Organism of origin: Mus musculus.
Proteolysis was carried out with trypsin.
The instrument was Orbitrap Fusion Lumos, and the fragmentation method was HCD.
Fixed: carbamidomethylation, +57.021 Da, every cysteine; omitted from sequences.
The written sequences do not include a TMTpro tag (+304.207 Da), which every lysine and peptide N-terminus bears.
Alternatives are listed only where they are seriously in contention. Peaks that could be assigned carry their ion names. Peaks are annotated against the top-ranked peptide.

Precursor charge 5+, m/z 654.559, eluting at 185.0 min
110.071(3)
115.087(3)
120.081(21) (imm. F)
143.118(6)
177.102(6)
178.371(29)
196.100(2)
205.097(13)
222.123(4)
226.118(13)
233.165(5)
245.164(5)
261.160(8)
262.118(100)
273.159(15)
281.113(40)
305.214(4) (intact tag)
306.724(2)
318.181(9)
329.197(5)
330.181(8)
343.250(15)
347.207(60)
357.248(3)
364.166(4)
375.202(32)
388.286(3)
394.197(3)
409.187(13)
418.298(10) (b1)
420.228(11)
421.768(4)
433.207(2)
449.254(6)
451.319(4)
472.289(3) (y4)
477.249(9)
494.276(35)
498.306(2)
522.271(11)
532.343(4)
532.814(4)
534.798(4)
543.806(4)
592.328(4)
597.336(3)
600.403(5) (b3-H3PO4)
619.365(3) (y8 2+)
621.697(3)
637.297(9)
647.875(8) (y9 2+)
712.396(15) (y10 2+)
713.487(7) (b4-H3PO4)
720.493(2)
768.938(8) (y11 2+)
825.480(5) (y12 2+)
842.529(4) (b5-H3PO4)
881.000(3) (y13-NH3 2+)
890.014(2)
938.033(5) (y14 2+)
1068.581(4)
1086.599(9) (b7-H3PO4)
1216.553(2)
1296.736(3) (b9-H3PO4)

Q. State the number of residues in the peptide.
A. Its length is 23 residues.

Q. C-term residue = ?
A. That is arginine (R).

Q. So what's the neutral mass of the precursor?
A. A neutral mass of 3267.759 Da follows from (m/z − 1.00728) × 5.

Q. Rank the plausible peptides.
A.
1) IIS[+79.9663]IEEDPLPQLLEGGFEKPLSR [0.99]